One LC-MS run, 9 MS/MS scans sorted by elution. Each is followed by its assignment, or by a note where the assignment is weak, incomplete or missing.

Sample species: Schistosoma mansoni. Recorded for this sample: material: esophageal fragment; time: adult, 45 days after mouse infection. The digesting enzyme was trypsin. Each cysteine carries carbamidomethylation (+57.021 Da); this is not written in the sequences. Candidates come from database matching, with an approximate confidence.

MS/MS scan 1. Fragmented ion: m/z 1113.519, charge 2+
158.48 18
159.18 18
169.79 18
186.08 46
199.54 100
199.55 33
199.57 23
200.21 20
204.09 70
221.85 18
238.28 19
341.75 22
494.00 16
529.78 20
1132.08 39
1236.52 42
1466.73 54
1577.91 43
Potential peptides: unassigned
Measured neutral mass: 2225.023 Da

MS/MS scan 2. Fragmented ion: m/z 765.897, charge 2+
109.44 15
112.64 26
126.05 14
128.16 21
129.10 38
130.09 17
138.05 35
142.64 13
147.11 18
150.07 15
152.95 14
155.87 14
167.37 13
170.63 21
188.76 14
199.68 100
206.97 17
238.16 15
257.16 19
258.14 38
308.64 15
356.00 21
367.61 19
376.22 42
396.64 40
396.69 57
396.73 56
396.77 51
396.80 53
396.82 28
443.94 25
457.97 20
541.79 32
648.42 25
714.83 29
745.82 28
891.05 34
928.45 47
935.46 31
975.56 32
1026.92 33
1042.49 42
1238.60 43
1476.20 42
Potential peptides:
1. KALRDDNDNITQK [fairly high, 90%]
Intensity explained: 23% | Bond coverage: 4 of 12 | From protein: Myb-like protein AA (A0A3Q0KHX9) | Residues: 118-130 | Measured neutral mass: 1529.779 Da
Assignments:
928.45: b8
1238.60: b11-H2O
1042.49: b9
376.22: y3
258.14: y2-NH3
129.10: y1-H2O
257.16: y2-H2O
147.11: y1
130.09: y1-NH3

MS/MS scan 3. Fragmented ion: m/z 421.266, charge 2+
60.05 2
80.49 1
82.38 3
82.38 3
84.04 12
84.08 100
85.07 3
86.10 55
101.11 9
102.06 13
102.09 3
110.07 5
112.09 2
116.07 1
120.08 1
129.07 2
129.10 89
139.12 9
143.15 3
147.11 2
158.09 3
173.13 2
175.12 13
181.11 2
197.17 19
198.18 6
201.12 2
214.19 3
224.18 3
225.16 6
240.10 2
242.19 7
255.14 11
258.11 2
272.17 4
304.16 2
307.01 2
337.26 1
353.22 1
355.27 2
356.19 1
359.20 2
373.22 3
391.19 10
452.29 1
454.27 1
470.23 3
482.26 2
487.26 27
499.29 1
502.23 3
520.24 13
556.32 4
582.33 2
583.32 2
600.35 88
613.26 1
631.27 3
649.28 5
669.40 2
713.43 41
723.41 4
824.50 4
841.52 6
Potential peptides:
1. KLPGGLTR [low, 55%]
Measured neutral mass: 840.517 Da
Assignments:
84.08: imm(K-NH3)
600.35: y6
86.10: imm(L/I)
713.43: y7
175.12: y1
101.11: a1
242.19: b2
841.52: precursor
225.16: b2-NH3
224.18: b2-H2O
158.09: y1-NH3
214.19: a2
582.33: y6-H2O
112.09: imm(R-NH3)
583.32: y6-NH3
Likely also present: LKEQLEESER (3+, m/z 420.89): y2 304.16, y3 391.19, b4 499.29, y4 520.24, y5 649.28

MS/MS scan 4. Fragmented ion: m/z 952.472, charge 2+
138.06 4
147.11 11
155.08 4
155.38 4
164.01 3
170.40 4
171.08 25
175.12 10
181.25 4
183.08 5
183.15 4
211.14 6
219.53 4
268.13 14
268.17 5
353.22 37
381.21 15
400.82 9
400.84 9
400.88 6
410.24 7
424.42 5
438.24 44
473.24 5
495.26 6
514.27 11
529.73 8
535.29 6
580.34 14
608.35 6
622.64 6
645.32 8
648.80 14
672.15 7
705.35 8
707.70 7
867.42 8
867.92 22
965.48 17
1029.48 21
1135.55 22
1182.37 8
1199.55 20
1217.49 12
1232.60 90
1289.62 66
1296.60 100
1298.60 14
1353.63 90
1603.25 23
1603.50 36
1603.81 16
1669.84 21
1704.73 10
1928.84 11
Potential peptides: no confident match
Measured neutral mass: 1902.929 Da

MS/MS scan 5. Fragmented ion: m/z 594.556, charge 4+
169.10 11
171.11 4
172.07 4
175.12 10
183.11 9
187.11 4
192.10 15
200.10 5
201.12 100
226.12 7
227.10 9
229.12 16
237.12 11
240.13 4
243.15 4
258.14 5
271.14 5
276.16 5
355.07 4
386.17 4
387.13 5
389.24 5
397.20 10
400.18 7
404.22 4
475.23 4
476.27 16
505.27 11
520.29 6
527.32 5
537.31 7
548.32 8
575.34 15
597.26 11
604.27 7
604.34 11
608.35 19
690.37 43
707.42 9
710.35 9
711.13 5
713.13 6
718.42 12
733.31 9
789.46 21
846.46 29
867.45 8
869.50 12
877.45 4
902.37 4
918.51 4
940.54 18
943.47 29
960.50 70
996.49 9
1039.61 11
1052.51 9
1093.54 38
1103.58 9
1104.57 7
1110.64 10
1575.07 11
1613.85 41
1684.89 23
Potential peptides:
1. QVDRDLTQNVLPECVAAYRK [fairly high, 90%]
Intensity explained: 20% | Bond coverage: 6 of 19 | Measured neutral mass: 2374.195 Da
Assignments:
690.37: b12 2+
1093.54: y9
608.35: y5
597.26: b5-NH3
1052.51: b9-H2O
710.35: b6-NH3
707.42: y6
996.49: y8
867.45: y7
537.31: y4
520.29: y4-NH3

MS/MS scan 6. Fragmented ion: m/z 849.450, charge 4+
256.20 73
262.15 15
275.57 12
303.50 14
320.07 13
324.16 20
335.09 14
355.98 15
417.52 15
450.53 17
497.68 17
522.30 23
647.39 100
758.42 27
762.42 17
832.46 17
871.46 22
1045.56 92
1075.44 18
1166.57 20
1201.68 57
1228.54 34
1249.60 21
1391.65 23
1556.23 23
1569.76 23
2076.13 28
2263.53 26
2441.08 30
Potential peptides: unknown
Measured neutral mass: 3393.771 Da

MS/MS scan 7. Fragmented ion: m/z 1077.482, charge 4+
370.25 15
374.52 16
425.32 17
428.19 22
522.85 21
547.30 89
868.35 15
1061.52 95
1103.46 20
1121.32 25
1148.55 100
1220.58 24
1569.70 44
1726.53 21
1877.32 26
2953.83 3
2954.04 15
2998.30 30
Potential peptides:
1. CPDGWSTLWPGSSFFMNTGYGAQGGGQQLASPGSCLPQFR [low, 60%]
Measured neutral mass: 4305.899 Da
Assignments:
1148.55: y10
1061.52: y9
547.30: y4
428.19: int WPGS
1103.46: b9

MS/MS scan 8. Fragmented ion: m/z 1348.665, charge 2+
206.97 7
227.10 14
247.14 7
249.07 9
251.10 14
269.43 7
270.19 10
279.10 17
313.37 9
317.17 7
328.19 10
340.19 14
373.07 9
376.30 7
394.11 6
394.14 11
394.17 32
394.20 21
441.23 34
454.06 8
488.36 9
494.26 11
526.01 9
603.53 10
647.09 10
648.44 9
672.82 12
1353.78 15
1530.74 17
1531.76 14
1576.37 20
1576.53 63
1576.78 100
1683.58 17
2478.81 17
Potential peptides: unknown
Measured neutral mass: 2695.315 Da

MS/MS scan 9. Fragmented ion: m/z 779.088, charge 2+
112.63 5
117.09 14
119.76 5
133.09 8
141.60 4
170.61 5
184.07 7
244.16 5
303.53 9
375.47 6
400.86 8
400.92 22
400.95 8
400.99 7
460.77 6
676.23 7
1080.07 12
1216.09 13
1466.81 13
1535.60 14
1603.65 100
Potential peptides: no peptide assigned
Measured neutral mass: 1556.161 Da